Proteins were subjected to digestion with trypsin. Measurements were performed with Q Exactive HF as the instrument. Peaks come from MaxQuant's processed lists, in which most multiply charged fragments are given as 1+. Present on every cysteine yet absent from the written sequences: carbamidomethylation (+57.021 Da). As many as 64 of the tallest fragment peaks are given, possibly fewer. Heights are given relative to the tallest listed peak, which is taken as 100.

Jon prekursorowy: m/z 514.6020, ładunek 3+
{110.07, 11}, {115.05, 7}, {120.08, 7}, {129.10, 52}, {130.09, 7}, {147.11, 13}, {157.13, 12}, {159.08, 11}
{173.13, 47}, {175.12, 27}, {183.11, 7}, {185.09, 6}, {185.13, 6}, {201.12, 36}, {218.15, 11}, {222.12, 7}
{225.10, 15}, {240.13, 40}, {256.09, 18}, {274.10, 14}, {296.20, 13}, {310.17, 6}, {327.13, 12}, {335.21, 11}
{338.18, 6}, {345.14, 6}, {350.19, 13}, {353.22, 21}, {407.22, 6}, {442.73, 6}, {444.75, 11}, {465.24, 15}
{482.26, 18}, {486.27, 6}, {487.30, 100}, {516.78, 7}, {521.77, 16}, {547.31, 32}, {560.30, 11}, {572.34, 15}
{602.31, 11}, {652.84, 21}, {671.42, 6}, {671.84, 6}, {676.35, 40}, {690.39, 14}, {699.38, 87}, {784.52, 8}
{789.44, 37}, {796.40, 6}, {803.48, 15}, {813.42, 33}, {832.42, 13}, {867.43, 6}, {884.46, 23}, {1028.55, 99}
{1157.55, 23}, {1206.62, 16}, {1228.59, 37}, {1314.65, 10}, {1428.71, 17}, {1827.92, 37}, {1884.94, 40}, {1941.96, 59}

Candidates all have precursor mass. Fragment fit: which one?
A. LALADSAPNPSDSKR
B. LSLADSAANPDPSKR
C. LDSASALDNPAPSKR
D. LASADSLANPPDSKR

Which one? B, LSLADSAANPDPSKR. The number of matched b and y ions is 3 for A, 13 for B, 5 for C and 9 for D.

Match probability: 99%
Interpreted peaks:
| m/z | ion |
|---|---|
| 487.30 | y4 |
| 699.38 | y6 |
| 173.13 | a2 |
| 1228.59 | y12 |
| 201.12 | b2 |
| 813.42 | y7 |
| 175.12 | y1 |
| 884.46 | y8 |
| 1157.55 | y11 |
| 256.09 | int ADS-H2O |
| 482.26 | b5-H2O |
| 1428.71 | y14 |
| 521.77 | y10++ |
| 274.10 | int ADS |
| 350.19 | y6++ |
| 296.20 | b3-H2O |
| 327.13 | int NPD |
| 183.11 | b2-H2O |
| 345.14 | int ADSA |
| 796.40 | y7-NH3 |
| 407.22 | y7++ |
| 442.73 | y8++ |
| 867.43 | y8-NH3 |